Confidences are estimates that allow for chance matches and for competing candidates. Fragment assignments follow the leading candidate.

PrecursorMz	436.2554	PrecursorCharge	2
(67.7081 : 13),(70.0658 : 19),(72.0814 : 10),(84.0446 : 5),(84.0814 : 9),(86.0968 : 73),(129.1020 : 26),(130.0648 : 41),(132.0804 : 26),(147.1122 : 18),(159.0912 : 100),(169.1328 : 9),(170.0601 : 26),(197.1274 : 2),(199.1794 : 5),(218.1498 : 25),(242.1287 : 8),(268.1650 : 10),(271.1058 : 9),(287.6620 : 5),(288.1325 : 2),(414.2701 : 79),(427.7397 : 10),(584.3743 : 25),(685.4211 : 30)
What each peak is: imm. P 70.0658, imm. V 72.0814, imm. K-NH3 84.0814, imm. L/I 86.0968, y1-H2O 129.1020, y1 147.1122, imm. W 159.0912, internal PV-CO 169.1328, internal PV 197.1274, y2 218.1498, internal GIP 268.1650, b2 288.1325, y4 414.2701, precursor-NH3 2+ 427.7397, y6 584.3743, y7 685.4211
Potential peptides:
1. WTGIPVAK (0.99)
Calculated mass: 870.4963 Da
Explained intensity: 76%
Backbone bonds with an ion: 5 of 7
Protein match: Chaperone protein ClpB (clpB, Q88Q71)
Organism: Pseudomonas putida
Observed mass: 870.496 Da
Order not shown by the fragments: G3-I4, P5-V6

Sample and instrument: In terms of species, the sample is from Pseudomonas putida KT2440. Experimental condition: strain: PaW85 (KT2440 isogenic); material: whole cells; genotype: truA deletion; medium: M9 glucose + casamino acids; time: mid-log phase. Enzymatic digestion was performed using trypsin. The experiment used LTQ Orbitrap XL as its mass spectrometer.